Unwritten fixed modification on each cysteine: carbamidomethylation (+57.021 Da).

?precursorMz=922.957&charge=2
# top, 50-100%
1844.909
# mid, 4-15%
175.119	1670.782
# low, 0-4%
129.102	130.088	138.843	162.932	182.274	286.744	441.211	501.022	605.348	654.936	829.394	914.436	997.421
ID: RGWATAADVLNTMPADR
Match probability: 0.60
Could also be: none of these 0.40
What each peak is: 175.119 is y1 | 829.394 is b8 | 1670.782 is b16 | 441.211 is y4-NH3 | 914.436 is precursor-NH3^2+ | 1844.909 is precursor

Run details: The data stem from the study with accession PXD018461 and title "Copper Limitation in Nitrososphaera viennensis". The sample material stems from Nitrososphaera viennensis EN76. Sample conditions: strain: EN76; material: cells; treatment: copper limitation (TETA chelator); time: 13 days; extract: TRIzol protein extract. For digestion, trypsin was used. Measured on Q Exactive Plus. The peak lists were processed by MaxQuant, which moves fragments of known charge to their 1+ m/z.